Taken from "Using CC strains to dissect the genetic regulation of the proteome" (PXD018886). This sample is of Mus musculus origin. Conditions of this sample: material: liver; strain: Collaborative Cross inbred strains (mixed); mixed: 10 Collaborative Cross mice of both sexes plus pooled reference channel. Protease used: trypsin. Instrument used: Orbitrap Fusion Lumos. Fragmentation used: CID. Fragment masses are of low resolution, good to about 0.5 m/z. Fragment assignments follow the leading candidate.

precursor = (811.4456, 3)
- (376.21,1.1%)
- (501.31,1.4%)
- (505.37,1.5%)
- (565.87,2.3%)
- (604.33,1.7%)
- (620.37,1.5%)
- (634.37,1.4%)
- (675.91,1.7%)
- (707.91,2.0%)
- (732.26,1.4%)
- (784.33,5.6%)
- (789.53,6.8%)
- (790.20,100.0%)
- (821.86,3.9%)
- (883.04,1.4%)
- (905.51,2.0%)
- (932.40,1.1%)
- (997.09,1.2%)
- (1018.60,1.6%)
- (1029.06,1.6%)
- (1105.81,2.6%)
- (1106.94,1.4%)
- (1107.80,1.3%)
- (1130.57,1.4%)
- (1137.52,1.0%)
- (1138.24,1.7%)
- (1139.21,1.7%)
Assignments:
  790.20 y(4)
  821.86 b(9)^2+
  565.87 b(5)^2+
  905.51 y(5)
Call: (tmt)-RK(tmt)EEEHM(ox)IDWVEK(tmt) (0.99)
Elemental formula: C99[13C]12H177N24[15N]3O31S
Monoisotopic mass: 2431.3138 Da
Mass error: +0.5 ppm
Protein match: ATP synthase peripheral stalk subunit b, mitochondrial (Atp5pb, Q9CQQ7)
Protein positions: 209-221
Protein's organism: Mus musculus